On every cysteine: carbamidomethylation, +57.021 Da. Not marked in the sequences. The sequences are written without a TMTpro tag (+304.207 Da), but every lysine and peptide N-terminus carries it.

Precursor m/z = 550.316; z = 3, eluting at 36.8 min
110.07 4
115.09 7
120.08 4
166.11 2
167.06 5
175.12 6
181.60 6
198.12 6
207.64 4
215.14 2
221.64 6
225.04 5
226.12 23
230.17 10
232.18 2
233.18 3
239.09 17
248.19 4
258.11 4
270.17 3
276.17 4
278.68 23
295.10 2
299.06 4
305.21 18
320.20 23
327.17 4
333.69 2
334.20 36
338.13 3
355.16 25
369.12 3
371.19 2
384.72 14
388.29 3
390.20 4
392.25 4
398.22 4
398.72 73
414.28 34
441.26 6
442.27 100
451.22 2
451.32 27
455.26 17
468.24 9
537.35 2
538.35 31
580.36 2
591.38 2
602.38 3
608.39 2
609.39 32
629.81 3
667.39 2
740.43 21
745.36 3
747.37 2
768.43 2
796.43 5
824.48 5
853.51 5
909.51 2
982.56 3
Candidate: HPQELMASK
Probability: 0.99
Modified residues: only the fixed ones
Chemical formula: C60[13C]14H123N15[15N]4O20S
Theoretical neutral mass: 1647.9264 Da
Explained intensity: 71%
Bond coverage: 8 of 8
Source protein: Pyrethroid hydrolase Ces2e (Ces2e, Q8BK48)
Location: 322-330
Measured neutral mass: 1647.926 Da
Order not shown by the fragments: none
Interpreted peaks: 451.32 y1, 538.35 y2, 609.39 y3, 740.43 y4, 853.51 y5, 982.56 y6, 442.27 b1, 221.64 b1++, 270.17 b2++, 667.39 b3, 334.20 b3++, 796.43 b4, 398.72 b4++, 909.51 b5, 455.26 b5++, 591.38 y3-H2O, 390.20 b4-NH3++, 414.28 a1, 768.43 a4, 198.12 int. PQ-CO, 226.12 int. PQ, 258.11 int. QE, 355.16 int. PQE, 371.19 int. QEL, 468.24 int. PQEL, 110.07 imm H, 305.21 intact tag

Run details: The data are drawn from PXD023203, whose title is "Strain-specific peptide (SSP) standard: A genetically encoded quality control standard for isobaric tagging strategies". Origin (species): Mus musculus. Experimental condition: material: liver; mixed channels: liver from 8 mouse strains (129S1/SvImJ, A/J, C57BL/6J, CAST/EiJ, NOD/ShiLtJ, NZO/HlLtJ, PWK/PhJ, WSB/EiJ). Proteolytic enzyme: trypsin. The instrument was Orbitrap Eclipse, and the fragmentation method was HCD.